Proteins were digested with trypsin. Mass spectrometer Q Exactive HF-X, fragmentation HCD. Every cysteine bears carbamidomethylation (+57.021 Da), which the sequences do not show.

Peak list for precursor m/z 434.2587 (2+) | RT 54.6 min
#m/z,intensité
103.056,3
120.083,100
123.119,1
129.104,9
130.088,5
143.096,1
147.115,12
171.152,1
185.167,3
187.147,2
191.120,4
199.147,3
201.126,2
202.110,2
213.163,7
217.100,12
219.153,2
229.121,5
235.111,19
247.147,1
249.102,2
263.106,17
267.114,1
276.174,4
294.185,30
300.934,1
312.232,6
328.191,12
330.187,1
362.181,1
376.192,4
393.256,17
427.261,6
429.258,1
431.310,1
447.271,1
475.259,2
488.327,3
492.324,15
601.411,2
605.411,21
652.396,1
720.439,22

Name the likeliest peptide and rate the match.
FDIVVFK
Reliability: firm, 99%

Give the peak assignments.
Imm-F: 120.083
y1-H2O+: 129.104
y1-NH3+: 130.088
y1+: 147.115
VV-CO internal: 171.152
IV-CO internal: 185.167
VV internal: 199.147
DI-CO internal: 201.126
IV internal: 213.163
VF-CO internal: 219.153
DI internal: 229.121
a2+: 235.111
VF internal: 247.147
b2+: 263.106
y2-H2O+: 276.174
y2+: 294.185
IVV internal: 312.232
DIV internal: 328.191
b3+: 376.192
y3+: 393.256
DIVV internal: 427.261
b4+: 475.259
y4+: 492.324
y5+: 605.411
y6+: 720.439

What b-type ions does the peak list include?
b2, b3 and b4.